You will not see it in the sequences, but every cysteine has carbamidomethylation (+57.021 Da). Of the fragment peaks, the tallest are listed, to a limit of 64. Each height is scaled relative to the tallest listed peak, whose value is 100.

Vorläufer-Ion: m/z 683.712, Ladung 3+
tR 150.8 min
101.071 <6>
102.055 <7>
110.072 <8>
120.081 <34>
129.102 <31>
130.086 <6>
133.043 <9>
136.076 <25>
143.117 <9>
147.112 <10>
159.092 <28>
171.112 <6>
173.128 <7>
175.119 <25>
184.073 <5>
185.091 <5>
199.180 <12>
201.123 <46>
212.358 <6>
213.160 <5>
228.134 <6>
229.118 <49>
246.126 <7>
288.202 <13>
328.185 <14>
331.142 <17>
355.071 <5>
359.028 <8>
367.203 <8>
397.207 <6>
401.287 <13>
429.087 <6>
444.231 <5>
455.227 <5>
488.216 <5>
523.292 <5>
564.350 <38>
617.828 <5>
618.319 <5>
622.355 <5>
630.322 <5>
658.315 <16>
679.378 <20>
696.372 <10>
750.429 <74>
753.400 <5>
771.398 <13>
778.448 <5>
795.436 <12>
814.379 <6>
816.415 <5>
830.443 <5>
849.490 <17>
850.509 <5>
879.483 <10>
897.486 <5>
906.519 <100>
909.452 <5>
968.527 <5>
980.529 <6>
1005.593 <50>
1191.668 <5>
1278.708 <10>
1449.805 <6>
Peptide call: DLVCLGLSSVVGVWYLLR
Assignment confidence: 99%
Close rivals: -
Modifications: only the fixed ones
Elemental formula: C95H153N23O25S
Theoretical neutral mass: 2048.1129 Da
Explained intensity: 66%
Precursor neutral mass: 2048.114 Da
Stretches of unproven order: D1-L2, L5-G6, S9-V10
Annotation:
imm C(cam) 133.043
imm Y 136.076
int. LG-28 143.117
imm W 159.092
int. LG 171.112
y1 175.119
a2 201.123
int. LV 213.160
b2 229.118
y2 288.202
b3 328.185
int. CLG 331.142
y5-17^2+ 367.203
y3 401.287
b4 488.216
y4 564.350
a6 630.322
b6 658.315
y5 750.429
b7-18 753.400
b7 771.398
y6 849.490
y7 906.519
y8 1005.593
y10 1191.668
y11 1278.708

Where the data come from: Biological source: Mus musculus. Recorded for this sample: genotype: wild type; material: intestine; extract: integral membrane fraction (carbonate-extracted); time: adult. The proteins had been digested by trypsin.